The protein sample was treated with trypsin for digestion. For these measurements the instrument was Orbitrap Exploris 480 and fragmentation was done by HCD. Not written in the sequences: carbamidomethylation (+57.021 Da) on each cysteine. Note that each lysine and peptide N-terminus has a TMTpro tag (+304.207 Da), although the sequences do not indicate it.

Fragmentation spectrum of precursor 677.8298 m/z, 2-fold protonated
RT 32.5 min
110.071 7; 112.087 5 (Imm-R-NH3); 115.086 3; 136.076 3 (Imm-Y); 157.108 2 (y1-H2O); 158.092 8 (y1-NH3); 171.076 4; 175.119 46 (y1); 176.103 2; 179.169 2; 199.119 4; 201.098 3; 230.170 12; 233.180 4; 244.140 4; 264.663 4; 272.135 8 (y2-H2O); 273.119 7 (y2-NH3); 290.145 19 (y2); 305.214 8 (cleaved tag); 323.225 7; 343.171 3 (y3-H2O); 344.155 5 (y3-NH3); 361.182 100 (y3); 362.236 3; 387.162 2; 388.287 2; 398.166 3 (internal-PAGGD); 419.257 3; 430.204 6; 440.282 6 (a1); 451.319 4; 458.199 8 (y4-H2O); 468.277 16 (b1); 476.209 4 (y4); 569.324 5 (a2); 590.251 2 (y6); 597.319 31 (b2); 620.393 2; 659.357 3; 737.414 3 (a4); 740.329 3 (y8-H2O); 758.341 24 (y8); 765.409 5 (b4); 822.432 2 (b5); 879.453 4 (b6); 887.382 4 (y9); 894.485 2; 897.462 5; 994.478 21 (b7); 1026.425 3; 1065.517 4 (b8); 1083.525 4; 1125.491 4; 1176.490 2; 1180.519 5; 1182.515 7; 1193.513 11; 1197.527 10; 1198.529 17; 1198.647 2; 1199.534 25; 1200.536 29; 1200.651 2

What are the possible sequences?
YEPAGGDAN[Deamidated]R (99%)

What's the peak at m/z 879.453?
m/z 879.453: b6, the first 6 residues (YEPAGG), charge 1+.

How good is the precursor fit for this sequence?
By calculation the m/z is 677.8316, which means an error of -2.6 ppm.

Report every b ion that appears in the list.
b1, b2, b4, b5, b6, b7 and b8.

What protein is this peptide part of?
Latent-transforming growth factor beta-binding protein 2 (LTBP2, Q14767), residues 43 to 52.